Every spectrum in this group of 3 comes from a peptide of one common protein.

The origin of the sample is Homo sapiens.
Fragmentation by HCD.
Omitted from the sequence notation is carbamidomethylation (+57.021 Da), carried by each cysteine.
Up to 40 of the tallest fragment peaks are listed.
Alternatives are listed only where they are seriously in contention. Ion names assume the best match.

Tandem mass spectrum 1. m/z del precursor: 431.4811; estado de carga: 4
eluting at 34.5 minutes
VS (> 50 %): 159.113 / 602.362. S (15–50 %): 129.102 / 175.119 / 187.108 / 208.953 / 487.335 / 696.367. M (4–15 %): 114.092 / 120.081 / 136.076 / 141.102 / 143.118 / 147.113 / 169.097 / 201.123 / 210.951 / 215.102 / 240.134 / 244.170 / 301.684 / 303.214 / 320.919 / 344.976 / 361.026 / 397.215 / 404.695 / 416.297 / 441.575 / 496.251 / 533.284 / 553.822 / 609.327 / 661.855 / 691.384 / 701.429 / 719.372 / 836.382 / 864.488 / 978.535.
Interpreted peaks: {"y1 +R": 175.119, "y2 +K": 303.214, "y3 +L": 416.297, "y4 +A": 487.335, "y4 2+": 244.170, "y5 +D": 602.362, "y5 2+": 301.684, "y6 +V": 701.429, "y7 +Y": 864.488, "y8 +N": 978.535, "y9 2+ +K": 553.822, "y11 2+ +SE": 661.855, "y11 3+": 441.575, "y12 2+ +D": 719.372, "b2 +SV": 187.108, "b2-H2O": 169.097, "a2": 159.113, "int(VD)": 215.102, "immonium Y": 136.076}
Peptide call: SVVDSEKNYVDALKR
Chance of being right: 0.99

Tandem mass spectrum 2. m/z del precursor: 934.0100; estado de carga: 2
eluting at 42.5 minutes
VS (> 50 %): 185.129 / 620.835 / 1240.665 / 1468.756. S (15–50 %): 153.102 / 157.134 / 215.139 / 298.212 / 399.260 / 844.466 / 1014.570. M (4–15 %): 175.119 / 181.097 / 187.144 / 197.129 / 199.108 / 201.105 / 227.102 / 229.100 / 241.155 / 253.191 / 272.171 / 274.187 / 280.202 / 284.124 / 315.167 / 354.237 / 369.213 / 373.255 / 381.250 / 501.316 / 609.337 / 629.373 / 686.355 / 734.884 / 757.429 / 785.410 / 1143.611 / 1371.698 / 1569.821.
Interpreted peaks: {"y1 +R": 175.119, "y2 +V": 274.187, "y3 +V": 373.255, "y4 +Q": 501.316, "y5 +Q": 629.373, "y6 +Q": 757.429, "y7 +S": 844.466, "y9 +GL": 1014.570, "y10 +E": 1143.611, "y11 +P": 1240.665, "y11 2+": 620.835, "y12 +M": 1371.698, "y12 2+": 686.355, "y13 +P": 1468.756, "y13 2+": 734.884, "y14 2+ +T": 785.410, "b2 +AI": 185.129, "b3 +L": 298.212, "b4 +T": 399.260, "b3-H2O": 280.202, "b4-H2O": 381.250, "b6-H2O": 609.337, "a2": 157.134, "int(TP-H2O)": 181.097, "int(LT-CO)": 187.144, "int(LT-H2O)": 197.129, "int(TP)": 199.108, "int(PM-CO)": 201.105, "int(LT)": 215.139, "int(PE)": 227.102, "int(PM)": 229.100, "int(PEG)": 284.124}
Peptide call: AILTPMPEGLSQQQVVR
Chance of being right: 0.99

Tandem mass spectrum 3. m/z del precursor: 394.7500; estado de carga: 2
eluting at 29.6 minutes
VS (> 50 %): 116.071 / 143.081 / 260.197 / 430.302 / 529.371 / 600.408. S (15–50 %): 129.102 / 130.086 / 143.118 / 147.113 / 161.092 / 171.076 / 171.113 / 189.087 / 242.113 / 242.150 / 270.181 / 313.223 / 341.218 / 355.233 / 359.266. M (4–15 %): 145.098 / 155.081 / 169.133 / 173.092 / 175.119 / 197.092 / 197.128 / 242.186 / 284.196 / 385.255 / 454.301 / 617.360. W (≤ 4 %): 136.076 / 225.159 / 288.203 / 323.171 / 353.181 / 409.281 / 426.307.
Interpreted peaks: {"y1 +K": 147.113, "y2 +L": 260.197, "y3 +V": 359.266, "y4 +A": 430.302, "y5 +V": 529.371, "y6 +A": 600.408, "b2 +ST": 189.087, "y1-H2O": 129.102, "y1-NH3": 130.086, "y2-H2O": 242.186, "b2-H2O": 171.076, "b3-H2O": 242.113, "a2": 161.092, "int(AV-CO)": 143.118, "int(TA-CO)": 145.098, "int(TA-H2O)": 155.081, "int(AV)": 171.113, "int(TA)": 173.092, "int(AVA)": 242.150, "int(VAV)": 270.181, "int(AVL)": 284.196, "int(AVAV)": 341.218}
Peptide call: STAVAVLK
Chance of being right: 0.90

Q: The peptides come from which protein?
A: Rho guanine nucleotide exchange factor 10 (ARHGEF10, O15013).

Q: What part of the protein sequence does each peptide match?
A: AILTPMPEGLSQQQVVR (406-422), SVVDSEKNYVDALKR (428-442), STAVAVLK (523-530).

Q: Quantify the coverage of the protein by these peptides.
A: 3% (40 of 1369 residues).